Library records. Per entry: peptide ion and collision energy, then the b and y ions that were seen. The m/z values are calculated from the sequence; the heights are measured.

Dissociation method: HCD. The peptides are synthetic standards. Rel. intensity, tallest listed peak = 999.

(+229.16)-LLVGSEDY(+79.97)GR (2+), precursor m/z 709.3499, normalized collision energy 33
175.119   240 <y1>
232.140   50 <y2>
343.254   919 <b1>
456.338   769 <b2>
475.170   999 <y3>
555.407   529 <b3>
590.197   200 <y4>
612.428   130 <b4>
699.460   110 <b5>
719.240   40 <y5>
806.272   80 <y6>
828.503   140 <b6>
863.293   450 <y7>
943.530   549 <b7>
962.362   360 <y8>
1075.446   370 <y9>
1186.559   50 <b8>
1243.581   100 <b9>

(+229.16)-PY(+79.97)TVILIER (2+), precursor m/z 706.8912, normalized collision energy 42
175.119   999 <y1>
304.162   220 <y2>
417.246   180 <y3>
530.330   250 <y4>
570.253   90 <b2>
643.414   120 <y5>
671.300   280 <b3>
742.482   70 <y6>
770.369   599 <b4>
843.530   110 <y7>
883.453   569 <b5>
996.537   250 <b6>
1086.559   60 <y8>
1109.621   40 <b7>

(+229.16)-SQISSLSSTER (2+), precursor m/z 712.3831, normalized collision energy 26
175.119   999 <y1>
304.162   40 <y2>
317.202   290 <b1>
405.209   40 <y3>
445.261   310 <b2>
558.345   380 <b3>
579.273   110 <y5>
645.377   180 <b4>
692.357   80 <y6>
732.409   220 <b5>
779.389   120 <y7>
845.493   330 <b6>
866.421   500 <y8>
932.525   220 <b7>
979.505   260 <y9>
1019.557   140 <b8>
1107.564   260 <y10>
1120.605   110 <b9>
1249.647   679 <b10>

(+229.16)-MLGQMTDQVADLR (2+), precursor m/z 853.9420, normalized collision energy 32
175.119   261 <y1>
288.203   999 <y2>
361.211   217 <b1>
474.295   130 <b2>
531.316   43 <b3>
659.375   130 <b4>
701.394   261 <y6>
790.415   130 <b5>
891.463   43 <b6>
917.469   87 <y8>
1006.490   261 <b7>
1048.509   43 <y9>
1134.548   87 <b8>
1233.617   217 <b9>
1346.673   130 <y12>
1419.681   348 <b11>
1532.765   43 <b12>

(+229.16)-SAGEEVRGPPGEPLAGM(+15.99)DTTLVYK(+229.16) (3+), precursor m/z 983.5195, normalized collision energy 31
317.202   110 <b1>
376.276   340 <y1>
388.239   80 <b2>
479.761   150 <b7++>
508.272   140 <b8++>
539.339   659 <y2>
574.303   120 <b4>
605.325   20 <b10++>
633.836   80 <b11++>
638.407   420 <y3>
698.357   999 <b12++>
703.346   310 <b5>
746.883   90 <b13++>
751.492   240 <y4>
777.426   190 <y12++>
802.414   100 <b6>
803.425   340 <b14++>
838.944   529 <b15++>
852.539   240 <y5>
867.455   180 <b16++>
918.984   30 <y15++>
940.972   70 <b17++>
953.587   579 <y6>
958.516   100 <b7>
967.511   140 <y16++>
996.021   70 <y17++>
998.486   689 <b18++>
1015.537   80 <b8>
1049.010   100 <b19++>
1068.614   160 <y7>
1074.072   40 <y18++>
1099.533   180 <b20++>
1123.606   310 <y19++>
1156.076   240 <b21++>
1188.128   70 <y20++>
1205.610   250 <b22++>
1272.671   120 <y9>
1281.160   90 <y22++>
1287.141   90 <b23++>
1316.678   110 <y23++>
1343.708   80 <y10>
1395.707   370 <b12>
1553.845   140 <y12>
1605.843   40 <b14>

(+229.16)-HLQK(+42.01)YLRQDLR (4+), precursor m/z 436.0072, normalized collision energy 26
175.119   50 <y1>
184.118   130 <b1++>
240.660   40 <b2++>
288.203   999 <y2>
304.690   240 <b3++>
344.198   20 <y5++>
367.229   739 <b1>
378.552   30 <y8+++>
389.742   160 <b4++>
400.741   60 <y6++>
403.230   20 <y3>
404.247   60 <b7+++>
421.239   90 <y9+++>
446.933   20 <b8+++>
458.933   200 <y10+++>
471.274   60 <b5++>
480.313   190 <b2>
482.272   310 <y7++>
485.275   919 <b9+++>
522.970   20 <b10+++>
531.289   40 <y4>
567.325   729 <y8++>
605.867   20 <b7++>
608.372   50 <b3>
631.354   470 <y9++>
687.896   100 <y10++>
727.409   40 <b9++>

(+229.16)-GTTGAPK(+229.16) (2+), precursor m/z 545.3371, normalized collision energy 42
287.192   180 <b1>
376.276   320 <y1>
388.239   170 <b2>
473.328   999 <y2>
489.287   110 <b3>
544.366   80 <y3>
546.308   260 <b4>
601.387   160 <y4>
617.346   599 <b5>
702.435   120 <y5>

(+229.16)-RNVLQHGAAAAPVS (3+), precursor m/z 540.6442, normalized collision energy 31
106.050   40 <y1>
205.118   10 <y2>
302.171   190 <y3>
373.208   10 <y4>
489.296   30 <b6++>
517.806   40 <b7++>
553.325   80 <b8++>
588.844   180 <b9++>
624.362   450 <b10++>
659.881   999 <b11++>
757.941   20 <b13++>

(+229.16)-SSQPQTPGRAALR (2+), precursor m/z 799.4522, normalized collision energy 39
175.119   799 <y1>
288.203   50 <y2>
317.202   310 <b1>
359.240   60 <y3>
404.234   320 <b2>
421.254   160 <y8++>
430.277   180 <y4>
532.293   999 <b3>
533.809   330 <y10++>
584.817   120 <b9++>
597.839   100 <y11++>
641.355   90 <y12++>
655.854   90 <b11++>
712.396   370 <b12++>
740.453   180 <y7>
757.404   280 <b5>
858.452   390 <b6>
1066.612   250 <y10>
1281.702   90 <y12>
1423.786   170 <b12>

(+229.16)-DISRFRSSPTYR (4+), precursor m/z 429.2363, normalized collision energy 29
175.119   120 <y1>
268.645   140 <y4++>
335.533   90 <b6+++>
338.182   110 <y2>
345.197   480 <b1>
351.211   50 <b4++>
364.543   50 <b7+++>
393.554   70 <b8+++>
419.555   20 <y10+++>
439.230   170 <y3>
457.249   999 <y11+++>
458.281   70 <b2>
459.588   90 <b10+++>
502.796   10 <b6++>
507.262   110 <y8++>
513.942   90 <b11+++>
536.283   180 <y4>
545.313   10 <b3>
623.315   30 <y5>
688.878   20 <b10++>
710.347   20 <y6>

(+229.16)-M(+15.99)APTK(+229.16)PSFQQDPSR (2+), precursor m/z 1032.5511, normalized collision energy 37
175.119   120 <y1>
359.204   999 <y3>
377.206   80 <b1>
448.243   40 <b2>
474.231   20 <y4>
602.289   10 <y5>
709.883   40 <y10++>
730.348   10 <y6>
808.933   100 <y12++>
844.452   90 <y13++>
853.453   20 <b11++>
877.416   20 <y7>
1003.601   30 <b5>
1061.501   160 <y9>
1418.759   20 <y10>
1519.807   10 <y11>
1616.859   70 <y12>
1687.896   30 <y13>
1705.898   20 <b11>

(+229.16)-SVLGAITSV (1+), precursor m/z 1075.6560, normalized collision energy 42
205.118   20 <y2>
317.202   999 <b1>
416.271   699 <b2>
529.355   380 <b3>
586.376   809 <b4>
657.413   310 <b5>
770.497   30 <b6>

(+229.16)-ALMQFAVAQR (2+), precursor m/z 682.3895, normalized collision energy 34
175.119   959 <y1>
301.207   999 <b1>
303.178   90 <y2>
374.215   230 <y3>
414.291   739 <b2>
473.283   120 <y4>
544.320   250 <y5>
545.332   519 <b3>
691.389   370 <y6>
819.447   440 <y7>
820.459   629 <b5>
891.496   969 <b6>
950.488   739 <y8>
990.564   699 <b7>
1061.602   430 <b8>
1063.572   719 <y9>
1189.660   210 <b9>